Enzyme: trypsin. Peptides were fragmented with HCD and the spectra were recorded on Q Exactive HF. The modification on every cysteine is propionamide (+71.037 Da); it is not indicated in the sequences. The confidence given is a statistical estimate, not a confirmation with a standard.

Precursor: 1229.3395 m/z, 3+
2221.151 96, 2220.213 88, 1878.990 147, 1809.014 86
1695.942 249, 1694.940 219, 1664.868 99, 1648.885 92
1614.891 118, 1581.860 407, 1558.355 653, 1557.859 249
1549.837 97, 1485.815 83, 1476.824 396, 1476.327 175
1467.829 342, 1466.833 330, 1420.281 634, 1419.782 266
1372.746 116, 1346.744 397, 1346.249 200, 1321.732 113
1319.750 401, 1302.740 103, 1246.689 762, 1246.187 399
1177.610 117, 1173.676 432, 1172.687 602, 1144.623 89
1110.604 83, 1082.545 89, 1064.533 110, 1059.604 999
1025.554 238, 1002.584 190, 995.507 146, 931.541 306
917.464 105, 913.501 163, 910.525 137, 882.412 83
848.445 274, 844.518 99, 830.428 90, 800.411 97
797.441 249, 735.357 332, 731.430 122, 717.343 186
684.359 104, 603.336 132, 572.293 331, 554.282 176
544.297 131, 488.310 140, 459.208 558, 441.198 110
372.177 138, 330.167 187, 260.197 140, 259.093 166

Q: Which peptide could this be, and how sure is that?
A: {"SLEEIYLFSLPIKESEIIDFFLGASLKDEVLK": "almost certain, 99%"}

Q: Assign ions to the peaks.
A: y10 1059.60; y22²⁺ M+1 1246.69; y27²⁺ M+1 1558.36; y25²⁺ M+1 1420.28; y11 1172.69; b4 459.21; y14 1581.86; y12 1319.75; y22²⁺ 1246.19; y24²⁺ M+1 1346.74; y26²⁺ M+1 1476.82; y26-NH3²⁺ 1467.83; b6 735.36; b5 572.29; y13 1466.83; y8 931.54; b7 848.45; y25²⁺ 1419.78; y27²⁺ 1557.86; y15 M+1 1695.94; y15 1694.94; y24²⁺ 1346.25; y9 1002.58; b3 330.17; b6-H2O 717.34; b5-H2O 554.28; y26²⁺ 1476.33; EE internal 259.09; b16 1878.99; b8 995.51; y4 488.31; y2 260.20; LEE internal 372.18; y5 603.34; a5 544.30; y6 731.43; b10-H2O 1177.61; b4-H2O 441.20; b9-H2O 1064.53; PIKESE internal 684.36; y23²⁺ 1302.74; y7 844.52; b7-H2O 830.43; b9 1082.55; b19²⁺ 1110.60

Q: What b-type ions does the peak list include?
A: b3, b4, b5, b6, b7, b8, b9, b16 and b19.

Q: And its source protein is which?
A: Small ribosomal subunit protein uS5 (RPS2, P15880), residues 77 to 108.

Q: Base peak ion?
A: Ion: y10. m/z: 1059.604. Corresponds to the last 10 residues (GASLKDEVLK), charge 1+.

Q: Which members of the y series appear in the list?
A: y2, y4, y5, y6, y7, y8, y9, y10, y11, y12, y13, y14, y15, y22, y23, y24, y25, y26 and y27.